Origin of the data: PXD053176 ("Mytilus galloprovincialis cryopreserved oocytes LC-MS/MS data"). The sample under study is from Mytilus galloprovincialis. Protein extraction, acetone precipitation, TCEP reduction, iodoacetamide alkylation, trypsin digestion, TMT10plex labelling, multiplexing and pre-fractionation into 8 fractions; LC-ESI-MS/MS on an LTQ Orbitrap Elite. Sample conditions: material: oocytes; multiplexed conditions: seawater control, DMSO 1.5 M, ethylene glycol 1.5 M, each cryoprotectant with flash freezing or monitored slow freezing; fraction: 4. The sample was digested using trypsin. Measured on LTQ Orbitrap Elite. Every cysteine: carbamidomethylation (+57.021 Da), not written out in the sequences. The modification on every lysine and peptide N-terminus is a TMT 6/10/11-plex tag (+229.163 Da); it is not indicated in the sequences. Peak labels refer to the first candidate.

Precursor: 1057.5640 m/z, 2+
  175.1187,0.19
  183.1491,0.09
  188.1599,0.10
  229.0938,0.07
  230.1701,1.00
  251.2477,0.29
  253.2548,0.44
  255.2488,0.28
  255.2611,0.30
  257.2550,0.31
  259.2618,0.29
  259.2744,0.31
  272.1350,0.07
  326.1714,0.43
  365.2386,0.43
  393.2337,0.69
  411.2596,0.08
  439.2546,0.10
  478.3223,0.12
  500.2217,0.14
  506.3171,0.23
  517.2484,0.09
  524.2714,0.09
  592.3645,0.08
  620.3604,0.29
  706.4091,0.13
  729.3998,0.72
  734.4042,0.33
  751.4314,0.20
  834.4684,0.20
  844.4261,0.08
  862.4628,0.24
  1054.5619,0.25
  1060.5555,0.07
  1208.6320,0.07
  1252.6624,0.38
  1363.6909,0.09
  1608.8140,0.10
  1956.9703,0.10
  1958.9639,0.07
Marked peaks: [(175.12, "y1+"), (517.25, "y4+"), (729.40, "y6+"), (844.43, "y7+"), (1054.56, "y9+"), (1252.66, "y11+"), (1608.81, "y14+"), (393.23, "b1+"), (506.32, "b2+"), (620.36, "b3+"), (734.40, "b4+"), (862.46, "b5+"), (1060.56, "b7+"), (272.14, "y2-NH3+"), (500.22, "y4-NH3+"), (1363.69, "y12-NH3+"), (365.24, "a1+"), (478.32, "a2+"), (592.36, "a3+"), (706.41, "a4+"), (834.47, "a5+"), (229.09, "int. NN"), (326.17, "int. PID"), (439.25, "int. PIDI"), (524.27, "int. PTPID"), (230.17, "intact tag")]
Matches: {"YINNQPTPIDIVNNNR": "almost certain"}
Calculated monoisotopic mass: 2113.1119 Da
Share of listed intensity explained: 69%
Measured neutral mass: 2113.113 Da